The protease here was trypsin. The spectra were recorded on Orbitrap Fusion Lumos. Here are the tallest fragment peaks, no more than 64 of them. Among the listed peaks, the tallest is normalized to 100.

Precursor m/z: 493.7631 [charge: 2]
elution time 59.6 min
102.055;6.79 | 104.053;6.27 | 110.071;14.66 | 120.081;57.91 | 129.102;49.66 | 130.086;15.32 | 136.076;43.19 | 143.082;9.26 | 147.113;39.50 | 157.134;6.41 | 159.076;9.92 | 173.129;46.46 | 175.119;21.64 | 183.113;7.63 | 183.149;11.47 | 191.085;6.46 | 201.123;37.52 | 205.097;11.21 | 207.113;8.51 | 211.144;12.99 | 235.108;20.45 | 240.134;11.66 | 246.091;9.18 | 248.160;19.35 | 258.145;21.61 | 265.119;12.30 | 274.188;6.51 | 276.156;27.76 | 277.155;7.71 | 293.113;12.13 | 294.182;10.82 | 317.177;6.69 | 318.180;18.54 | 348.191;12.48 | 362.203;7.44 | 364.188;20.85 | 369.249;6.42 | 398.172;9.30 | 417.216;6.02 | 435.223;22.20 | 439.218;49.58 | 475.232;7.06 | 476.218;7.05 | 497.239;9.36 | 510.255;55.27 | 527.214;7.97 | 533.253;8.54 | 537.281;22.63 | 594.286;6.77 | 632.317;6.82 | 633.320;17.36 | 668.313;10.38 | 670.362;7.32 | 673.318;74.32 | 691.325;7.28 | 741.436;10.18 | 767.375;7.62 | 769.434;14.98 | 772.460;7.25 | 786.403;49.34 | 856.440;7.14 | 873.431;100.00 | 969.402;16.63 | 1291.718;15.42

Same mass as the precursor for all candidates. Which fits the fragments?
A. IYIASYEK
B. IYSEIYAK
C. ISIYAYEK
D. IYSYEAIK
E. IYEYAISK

Which one? C, ISIYAYEK. Matching b and y ions: 5 for A, 4 for B, 8 for C, 4 for D and 3 for E.

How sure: almost certain, 99%
Fragment annotation:
immonium E: 102.055
y1-H2O: 129.102
y1-NH3: 130.086
immonium Y: 136.076
y1: 147.113
a2: 173.129
b2-H2O: 183.113
b2: 201.123
int YA-CO: 207.113
int YA: 235.108
y2-H2O: 258.145
int YE-CO: 265.119
y2: 276.156
int IY: 277.155
int YE: 293.113
int IYA: 348.191
int SIY: 364.188
int YAY: 398.172
int SIYA: 435.223
y3: 439.218
y4: 510.255
int YAYE: 527.214
y5: 673.318
y6: 786.403
y7: 873.431